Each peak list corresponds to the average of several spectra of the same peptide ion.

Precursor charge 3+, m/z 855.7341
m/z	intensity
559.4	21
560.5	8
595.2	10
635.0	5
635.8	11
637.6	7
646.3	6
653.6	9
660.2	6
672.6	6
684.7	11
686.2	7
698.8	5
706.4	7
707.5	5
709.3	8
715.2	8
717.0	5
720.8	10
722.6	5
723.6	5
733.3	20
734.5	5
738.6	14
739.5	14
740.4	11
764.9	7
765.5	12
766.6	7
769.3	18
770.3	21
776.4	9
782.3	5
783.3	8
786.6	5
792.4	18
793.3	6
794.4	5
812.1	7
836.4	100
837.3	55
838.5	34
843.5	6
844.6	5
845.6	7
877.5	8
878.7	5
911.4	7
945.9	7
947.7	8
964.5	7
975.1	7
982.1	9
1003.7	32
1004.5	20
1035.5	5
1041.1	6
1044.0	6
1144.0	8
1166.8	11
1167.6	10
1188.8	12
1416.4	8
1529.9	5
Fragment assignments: 559.4 [y5] | 706.4 [y6] | 877.5 [y8] | 964.5 [y9] | 1035.5 [y10] | 975.1 [y17++] | 595.2 [b9++] | 709.3 [b11++] | 717.0 [b12-H3PO4++] | 1003.7 [b18-H3PO4++] | 792.4 [b13-H2O++ or y21-H2O+++] | 560.5 [y5 isotope] | 878.7 [y8 isotope]
Sequences that fit: {"[+42.0106]-MISRSYT[+79.9663]N[+0.9840]LLDLASGNFPVMGR": "probable, 85%"}

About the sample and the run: The sample was obtained from Arabidopsis thaliana. The data were collected using CID fragmentation. Fragment masses are of low resolution, good to about 0.5 m/z.